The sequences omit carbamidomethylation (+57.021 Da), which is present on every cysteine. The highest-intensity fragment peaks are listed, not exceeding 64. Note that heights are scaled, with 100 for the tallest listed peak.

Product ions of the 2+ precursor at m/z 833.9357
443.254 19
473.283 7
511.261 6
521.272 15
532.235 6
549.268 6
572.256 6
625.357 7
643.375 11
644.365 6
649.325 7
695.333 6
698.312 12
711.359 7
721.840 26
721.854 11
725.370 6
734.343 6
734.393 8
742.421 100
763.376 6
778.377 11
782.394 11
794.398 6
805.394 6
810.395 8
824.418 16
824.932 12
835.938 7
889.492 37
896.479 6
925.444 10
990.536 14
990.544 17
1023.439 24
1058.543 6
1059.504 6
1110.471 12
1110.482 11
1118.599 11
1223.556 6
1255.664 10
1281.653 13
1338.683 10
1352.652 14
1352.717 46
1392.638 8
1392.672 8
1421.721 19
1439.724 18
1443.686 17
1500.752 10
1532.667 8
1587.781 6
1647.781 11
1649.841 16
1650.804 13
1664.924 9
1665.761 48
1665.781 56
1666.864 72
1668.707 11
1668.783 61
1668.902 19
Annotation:
ion	m/z
y4	473.283
y7	742.421
y8	889.492
y9	990.536
y10	1118.599
y11	1281.653
y12	1338.683
y13	1439.724
b5	549.268
b7	778.377
b8	925.444
y13-H2O	1421.721
y13-H2O++	711.359
b5-NH3	532.235
a5	521.272
parent-H2O++	824.932
parent	1666.864
Call: NITGYQTFPATIQGR
Conf.: 99%
Modified residues: none; Formula: C74H115N21O23; Precursor mass error: +5.6 ppm; Share of listed intensity explained: 36%; Cleavages seen: 8 of 14; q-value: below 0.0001; Neutral mass: 1665.857 Da; Order taken from the database: N1-I2, P9-T11, I12-R15

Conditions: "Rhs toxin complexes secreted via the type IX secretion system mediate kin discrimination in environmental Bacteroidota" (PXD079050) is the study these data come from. This one is from Chryseobacterium nematophagum. The sample: material: culture supernatant (secreted proteins); time: overnight culture; extract: TCA precipitation. Proteolytic enzyme: trypsin. Mass spectrometer: timsTOF HT.